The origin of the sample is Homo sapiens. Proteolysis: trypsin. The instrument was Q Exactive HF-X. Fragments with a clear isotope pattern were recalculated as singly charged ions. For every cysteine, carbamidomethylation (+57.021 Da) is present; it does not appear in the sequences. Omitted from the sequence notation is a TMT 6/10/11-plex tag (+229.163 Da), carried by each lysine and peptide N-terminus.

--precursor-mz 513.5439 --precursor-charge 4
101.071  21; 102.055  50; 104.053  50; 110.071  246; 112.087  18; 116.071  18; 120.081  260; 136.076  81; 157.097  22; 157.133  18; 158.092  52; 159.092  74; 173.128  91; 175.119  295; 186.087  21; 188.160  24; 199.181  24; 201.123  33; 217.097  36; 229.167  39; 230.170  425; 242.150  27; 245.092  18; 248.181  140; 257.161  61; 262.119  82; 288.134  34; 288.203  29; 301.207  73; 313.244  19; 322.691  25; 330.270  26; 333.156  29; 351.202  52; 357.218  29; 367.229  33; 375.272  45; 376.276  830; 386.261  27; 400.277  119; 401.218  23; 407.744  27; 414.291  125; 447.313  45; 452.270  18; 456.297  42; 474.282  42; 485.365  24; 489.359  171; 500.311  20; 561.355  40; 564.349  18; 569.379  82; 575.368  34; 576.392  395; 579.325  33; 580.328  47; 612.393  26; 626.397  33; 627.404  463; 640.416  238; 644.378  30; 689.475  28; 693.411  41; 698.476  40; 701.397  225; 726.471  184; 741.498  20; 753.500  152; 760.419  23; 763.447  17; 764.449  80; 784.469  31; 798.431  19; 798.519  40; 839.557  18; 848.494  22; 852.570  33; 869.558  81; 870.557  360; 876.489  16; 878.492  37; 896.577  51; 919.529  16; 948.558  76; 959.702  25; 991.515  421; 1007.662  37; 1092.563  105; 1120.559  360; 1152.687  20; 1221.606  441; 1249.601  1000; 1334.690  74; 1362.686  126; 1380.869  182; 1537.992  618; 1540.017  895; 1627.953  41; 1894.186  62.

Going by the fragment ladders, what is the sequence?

With m/z 513.5439 and charge 4+, the precursor has a neutral mass of 2050.146 Da.

y series | from C-terminus | start H2O + H+ (19.018):
y1 376.276: +357.258 = K(+229.16)
y2 489.359: +113.083 = L/I
y3 576.392: +87.033 = S
y4 689.475: +113.083 = L/I
Gap from the last y ion to MH+: 1361.68 = an open gap

b ladder as read from the N-terminus, with a proton (1.007) as the base:
b 876.489: +875.482 = an open gap
b 991.515: +115.026 = D
b 1120.559: +129.044 = E
b 1249.601: +129.042 = E
b 1362.686: +113.085 = L/I

These steps get as far as <gap 875.482>DEELLSLK, leaving the gaps open. L stands for leucine or isoleucine, which have the same mass.

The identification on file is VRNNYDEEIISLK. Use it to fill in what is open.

Gap 875.482 -> (tmt)-VRNNY (875.482)
Total: 2050.146 Da calculated, 2050.146 Da from the precursor.

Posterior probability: 99%
Peak assignments:
102.055	imm E
112.087	imm R-NH3
136.076	imm Y
230.170	tag ion
357.218	b4++
376.276	y1
489.359	y2
576.392	y3
689.475	y4
848.494	a5
876.489	b5
991.515	b6
1092.563	a7
1120.559	b7
1221.606	a8
1249.601	b8
1334.690	a9
1362.686	b9